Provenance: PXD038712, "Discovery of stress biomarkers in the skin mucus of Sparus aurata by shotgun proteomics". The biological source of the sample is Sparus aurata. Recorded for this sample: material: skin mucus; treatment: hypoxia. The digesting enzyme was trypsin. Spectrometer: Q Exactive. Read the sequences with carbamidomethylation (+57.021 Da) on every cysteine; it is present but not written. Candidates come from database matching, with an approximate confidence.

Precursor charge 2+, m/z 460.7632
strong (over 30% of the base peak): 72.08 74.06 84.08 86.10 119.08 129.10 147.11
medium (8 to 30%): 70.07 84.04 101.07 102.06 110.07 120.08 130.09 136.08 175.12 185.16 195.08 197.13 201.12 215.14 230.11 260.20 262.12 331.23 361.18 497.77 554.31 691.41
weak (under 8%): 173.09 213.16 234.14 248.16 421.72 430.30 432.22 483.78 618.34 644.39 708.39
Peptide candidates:
* TQNFVALK, very high, 99%
Modifications: none
Calculated mass: 919.5127 Da
Annotated peaks: imm V 72.08, a1 74.06, imm Q-17 84.04, imm K-17 84.08, imm L/I 86.10, imm Q 101.07, imm F 120.08, y1-18 129.10, y1-17 130.09, y1 147.11, b2 230.11, y2 260.20, internal NF 262.12, y3 331.23, internal NFV 361.18, y4 430.30, internal NFVA 432.22, y6 691.41